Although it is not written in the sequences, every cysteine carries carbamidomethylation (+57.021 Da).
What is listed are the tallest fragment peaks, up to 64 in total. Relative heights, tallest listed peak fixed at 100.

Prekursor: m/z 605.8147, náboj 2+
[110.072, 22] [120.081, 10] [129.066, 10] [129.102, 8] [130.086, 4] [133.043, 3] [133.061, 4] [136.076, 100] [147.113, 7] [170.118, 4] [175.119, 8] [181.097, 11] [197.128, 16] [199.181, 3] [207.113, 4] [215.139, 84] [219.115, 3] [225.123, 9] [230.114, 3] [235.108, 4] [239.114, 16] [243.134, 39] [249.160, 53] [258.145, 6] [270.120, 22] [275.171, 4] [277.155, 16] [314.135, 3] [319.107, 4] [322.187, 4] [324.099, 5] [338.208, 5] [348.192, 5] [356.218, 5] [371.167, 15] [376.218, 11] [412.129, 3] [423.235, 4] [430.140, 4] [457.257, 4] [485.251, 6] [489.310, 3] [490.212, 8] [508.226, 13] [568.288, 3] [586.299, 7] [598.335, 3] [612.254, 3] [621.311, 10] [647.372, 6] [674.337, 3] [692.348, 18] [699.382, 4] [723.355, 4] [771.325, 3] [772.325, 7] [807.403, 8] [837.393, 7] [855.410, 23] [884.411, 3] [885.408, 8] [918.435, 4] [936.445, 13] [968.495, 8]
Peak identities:
133.06	y1
270.12	y2
371.17	y3
508.23	y4
621.31	y5
692.35	y6
855.41	y7
968.50	y8
243.13	b2
356.22	b3
490.21	y4-18
674.34	y6-18
837.39	y7-18
225.12	b2-18
338.21	b3-18
215.14	a2
207.11	int YA-28
235.11	int YA
239.11	int HT
249.16	int IY-28
277.16	int IY
322.19	int ALH
348.19	int IYA
423.24	int ALHT
485.25	int YALH
110.07	Imm-H
136.08	Imm-Y
Proposed peptide: EIIYALHTHN
Confidence: almost certain, 99%
Modifications: none; Chemical formula: C55H83N15O16; Intensity explained: 70%; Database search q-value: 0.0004; Observed mass: 1209.615 Da; Cleavage: one end was not made by the enzyme; Stretches of unproven order: E1-I2

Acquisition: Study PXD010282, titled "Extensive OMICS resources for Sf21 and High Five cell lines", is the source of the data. Species listed for the study: Spodoptera frugiperda and Trichoplusia ni. The enzyme used for digestion was trypsin. Fragments with a clear isotope pattern were recalculated as singly charged ions.